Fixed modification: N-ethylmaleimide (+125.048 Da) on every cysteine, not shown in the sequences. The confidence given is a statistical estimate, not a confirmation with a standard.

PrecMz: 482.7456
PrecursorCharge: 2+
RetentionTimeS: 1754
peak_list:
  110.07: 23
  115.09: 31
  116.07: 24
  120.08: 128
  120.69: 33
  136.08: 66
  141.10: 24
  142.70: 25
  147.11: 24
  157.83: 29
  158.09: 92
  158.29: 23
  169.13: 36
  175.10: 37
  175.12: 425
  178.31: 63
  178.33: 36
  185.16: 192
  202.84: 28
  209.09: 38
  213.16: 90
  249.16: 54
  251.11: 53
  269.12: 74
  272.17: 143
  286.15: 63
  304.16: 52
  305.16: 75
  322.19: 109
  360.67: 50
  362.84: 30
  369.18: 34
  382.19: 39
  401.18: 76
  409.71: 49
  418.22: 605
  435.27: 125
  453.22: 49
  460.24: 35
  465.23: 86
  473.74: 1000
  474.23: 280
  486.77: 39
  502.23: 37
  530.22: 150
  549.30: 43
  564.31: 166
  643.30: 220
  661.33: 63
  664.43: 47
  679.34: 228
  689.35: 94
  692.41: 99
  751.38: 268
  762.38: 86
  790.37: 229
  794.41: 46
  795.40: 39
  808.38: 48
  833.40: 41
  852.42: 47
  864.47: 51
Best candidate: ERDELFR (favoured, 80%) or REDEIFR (outside chance, 5%)
Observed mass: 963.477 Da
Labelled peaks for the first candidate: 120.08 F immonium, 158.09 y1-NH3+, 175.12 y1+, 269.12 b2-NH3+, 286.15 b2+, 305.16 y2-NH3+, 322.19 y2+, 401.18 b3+, 409.71 y6-NH3++, 418.22 y6++, 435.27 y3+, 473.74 parent-H2O++, 474.23 parent-NH3++, 502.23 a4+, 530.22 b4+, 564.31 y4+, 643.30 b5+, 661.33 y5-H2O+, 679.34 y5+, 762.38 a6+, 790.37 b6+

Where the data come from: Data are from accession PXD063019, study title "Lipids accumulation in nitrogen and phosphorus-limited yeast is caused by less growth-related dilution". Organisms in this study: Yarrowia lipolytica and Rhodotorula toruloides. enzyme=trypsin. Method used for fragmentation: HCD.